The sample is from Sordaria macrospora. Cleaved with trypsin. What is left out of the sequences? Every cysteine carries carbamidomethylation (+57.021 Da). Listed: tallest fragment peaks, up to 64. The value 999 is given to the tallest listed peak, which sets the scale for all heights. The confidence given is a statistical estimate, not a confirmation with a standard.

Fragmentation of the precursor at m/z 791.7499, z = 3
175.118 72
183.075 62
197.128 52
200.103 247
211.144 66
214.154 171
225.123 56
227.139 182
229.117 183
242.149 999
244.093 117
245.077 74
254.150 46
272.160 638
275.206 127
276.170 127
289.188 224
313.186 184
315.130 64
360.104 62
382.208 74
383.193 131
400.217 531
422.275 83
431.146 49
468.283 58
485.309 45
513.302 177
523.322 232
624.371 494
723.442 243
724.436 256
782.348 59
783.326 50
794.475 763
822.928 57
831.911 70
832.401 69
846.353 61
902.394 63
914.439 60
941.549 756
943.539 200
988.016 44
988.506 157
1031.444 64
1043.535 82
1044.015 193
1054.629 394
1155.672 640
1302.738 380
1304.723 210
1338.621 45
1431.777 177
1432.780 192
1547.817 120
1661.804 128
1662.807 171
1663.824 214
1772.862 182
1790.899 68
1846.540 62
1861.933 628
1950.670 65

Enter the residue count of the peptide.
Number of residues: 21.

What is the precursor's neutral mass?
The m/z less the proton mass (1.00728), all multiplied by 3, is 2372.228 Da.

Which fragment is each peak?
275.206 -> y2 | 422.275 -> y3 | 523.322 -> y4 | 624.371 -> y5 | 723.442 -> y6 | 794.475 -> y7 | 941.549 -> y8 | 1054.629 -> y9 | 1155.672 -> y10 | 1302.738 -> y11 | 1431.777 -> y12 | 272.160 -> b3 | 400.217 -> b4 | 513.302 -> b5 | 1772.862 -> y15-NH3 | 254.150 -> b3-H2O | 382.208 -> b4-H2O | 383.193 -> b4-NH3 | 485.309 -> a5 | 200.103 -> AQ internal | 214.154 -> LQ-CO internal | 242.149 -> LQ internal | 244.093 -> QD internal | 245.077 -> DE internal | 276.170 -> FK internal | 313.186 -> ALQ internal | 315.130 -> AQD internal | 360.104 -> DDE internal | 1432.780 -> y12 13C

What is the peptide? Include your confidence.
{"SALQIAQDDEFTLFAVTTFKK": 0.99}